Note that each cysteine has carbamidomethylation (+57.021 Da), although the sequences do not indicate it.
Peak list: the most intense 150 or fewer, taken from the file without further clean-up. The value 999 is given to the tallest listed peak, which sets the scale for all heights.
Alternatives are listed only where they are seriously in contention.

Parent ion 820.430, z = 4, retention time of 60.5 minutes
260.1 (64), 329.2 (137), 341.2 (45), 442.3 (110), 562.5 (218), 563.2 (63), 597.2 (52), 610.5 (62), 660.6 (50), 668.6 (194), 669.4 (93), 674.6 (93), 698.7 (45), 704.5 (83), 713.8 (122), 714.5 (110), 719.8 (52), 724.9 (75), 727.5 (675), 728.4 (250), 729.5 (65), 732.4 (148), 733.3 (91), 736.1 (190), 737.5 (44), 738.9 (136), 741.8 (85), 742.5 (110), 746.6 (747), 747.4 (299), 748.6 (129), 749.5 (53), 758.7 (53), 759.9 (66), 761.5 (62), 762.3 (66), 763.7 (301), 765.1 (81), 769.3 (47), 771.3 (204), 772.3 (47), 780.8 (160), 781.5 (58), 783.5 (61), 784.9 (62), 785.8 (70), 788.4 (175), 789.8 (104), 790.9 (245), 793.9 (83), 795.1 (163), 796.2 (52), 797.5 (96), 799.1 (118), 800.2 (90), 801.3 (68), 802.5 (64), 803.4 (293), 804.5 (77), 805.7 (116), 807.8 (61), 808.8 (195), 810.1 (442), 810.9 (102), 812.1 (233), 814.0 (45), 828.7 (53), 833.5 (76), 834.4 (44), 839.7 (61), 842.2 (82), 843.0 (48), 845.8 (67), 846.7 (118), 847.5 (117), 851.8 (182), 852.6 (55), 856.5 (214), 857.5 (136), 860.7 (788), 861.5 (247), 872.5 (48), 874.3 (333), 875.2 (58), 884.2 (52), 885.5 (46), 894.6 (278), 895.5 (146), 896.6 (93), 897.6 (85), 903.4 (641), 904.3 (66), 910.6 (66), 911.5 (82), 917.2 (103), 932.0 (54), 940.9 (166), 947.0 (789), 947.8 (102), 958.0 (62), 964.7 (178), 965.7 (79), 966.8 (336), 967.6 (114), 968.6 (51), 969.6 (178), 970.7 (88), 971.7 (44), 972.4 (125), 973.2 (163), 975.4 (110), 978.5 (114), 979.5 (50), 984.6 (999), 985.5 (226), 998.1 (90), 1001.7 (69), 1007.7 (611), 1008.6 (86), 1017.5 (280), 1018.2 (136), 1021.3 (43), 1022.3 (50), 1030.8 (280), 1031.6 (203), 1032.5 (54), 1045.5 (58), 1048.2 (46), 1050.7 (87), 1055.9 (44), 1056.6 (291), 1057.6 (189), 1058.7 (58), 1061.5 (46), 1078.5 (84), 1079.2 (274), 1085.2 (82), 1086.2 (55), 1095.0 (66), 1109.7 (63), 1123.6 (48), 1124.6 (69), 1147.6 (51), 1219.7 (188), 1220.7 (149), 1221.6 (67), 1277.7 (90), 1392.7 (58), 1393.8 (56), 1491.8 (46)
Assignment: (carb)-SVVLMSHLGRPDGVPMPDKYSLEPVAAELK
Estimated probability: 75%
Alternative assignments: other (prob. 25%)
Observed mass: 3277.691 Da
What each peak is:
984.6 → y27^3
947.0 → y26^3
860.7 → b16^2
746.6 → b14^2
727.5 → y7
1007.7 → b28^3
966.8 → b18^2
874.3 → y24^3
1056.6 → y10
1030.8 → b19^2
894.6 → y16^2
728.4 → y7 M+1
562.5 → b10^2
856.5 → y8
668.6 → b12^2
1057.6 → y10 M+1
1219.7 → y11
969.6 → y9
795.1 → b15^2
329.2 → b3
857.5 → y8 M+1
972.4 → y18^2
442.3 → b4
797.5 → b7
674.6 → y12^2
970.7 → y9 M+1
1078.5 → y20^2
910.6 → b8
260.1 → y2
1392.7 → b13
1393.8 → b13 M+1
1123.6 → b10
1491.8 → b14

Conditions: Derived from Mus musculus. Hippocampus total protein extracted, in-solution digested with trypsin/LysC; nanoLC C18 gradient 3–40% acetonitrile over 50 min, Orbitrap Fusion, data-dependent top-40 CID/HCD; MaxQuant label-free quantification. Proteins were proteolysed with trypsin. The mass spectrometer used was Orbitrap Fusion ETD, with CID as the fragmentation method. Fragments were measured at unit resolution, so match them within 0.5 m/z.